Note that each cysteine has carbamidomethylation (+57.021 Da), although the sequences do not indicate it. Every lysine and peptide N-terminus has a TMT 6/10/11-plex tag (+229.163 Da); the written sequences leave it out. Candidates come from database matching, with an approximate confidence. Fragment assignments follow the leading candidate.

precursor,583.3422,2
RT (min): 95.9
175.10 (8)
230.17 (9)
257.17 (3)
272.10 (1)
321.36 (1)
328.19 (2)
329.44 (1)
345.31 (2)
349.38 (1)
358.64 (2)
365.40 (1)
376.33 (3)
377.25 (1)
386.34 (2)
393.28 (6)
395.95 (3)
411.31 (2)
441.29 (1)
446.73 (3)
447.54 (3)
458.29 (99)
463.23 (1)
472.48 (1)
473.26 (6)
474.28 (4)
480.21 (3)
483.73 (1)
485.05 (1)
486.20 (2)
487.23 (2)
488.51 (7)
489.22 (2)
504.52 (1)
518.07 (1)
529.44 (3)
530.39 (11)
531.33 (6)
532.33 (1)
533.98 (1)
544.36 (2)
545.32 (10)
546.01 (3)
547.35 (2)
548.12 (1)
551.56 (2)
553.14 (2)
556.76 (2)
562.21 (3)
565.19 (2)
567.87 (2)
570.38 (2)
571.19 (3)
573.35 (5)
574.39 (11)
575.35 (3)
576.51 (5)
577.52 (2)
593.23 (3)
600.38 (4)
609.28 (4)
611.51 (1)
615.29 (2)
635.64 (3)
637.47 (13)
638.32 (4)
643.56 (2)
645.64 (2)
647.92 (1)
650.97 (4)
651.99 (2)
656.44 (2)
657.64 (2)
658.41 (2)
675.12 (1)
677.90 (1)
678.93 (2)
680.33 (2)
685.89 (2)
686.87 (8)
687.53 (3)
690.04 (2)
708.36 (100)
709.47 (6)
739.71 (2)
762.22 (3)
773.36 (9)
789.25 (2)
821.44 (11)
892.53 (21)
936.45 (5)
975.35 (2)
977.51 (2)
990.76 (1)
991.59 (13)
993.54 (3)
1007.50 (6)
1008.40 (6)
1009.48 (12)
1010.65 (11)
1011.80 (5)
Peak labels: 175.10 is y1 +R; 458.29 is y4 +LAV; 573.35 is y5 +D; 773.36 is y7 +SL; 393.28 is b1 +Y; 480.21 is b2 +S; 708.36 is b4 +LD; 821.44 is b5 +L; 892.53 is b6 +A; 991.59 is b7 +V; 257.17 is y2-NH3; 328.19 is y3-NH3; 574.39 is precursor-H2O++; 709.47 is b4 isotope
Sequences that fit:
1. YSLDLAVR: 99%
Calculated mass: 1164.6706 Da | Mass error: -0.6 ppm | Matched intensity: 53% | Backbone bonds with an ion: 7 of 7 | Protein: Aminopeptidase M1-D (PAPYR_6207, A0ABQ8UFP6) | Residues: 291-298 | Precursor neutral mass: 1164.670 Da

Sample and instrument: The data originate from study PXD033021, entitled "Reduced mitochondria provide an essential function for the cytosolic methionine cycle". Species of origin: Paratrimastix pyriformis. The sample: material: cells; tmt channels: differential centrifugation subcellular fractions (LOPIT). Enzyme used for proteolysis: trypsin. Acquisition details: instrument Orbitrap Fusion, fragmentation CID. Low-resolution MS/MS; allow 0.5 m/z on fragment masses.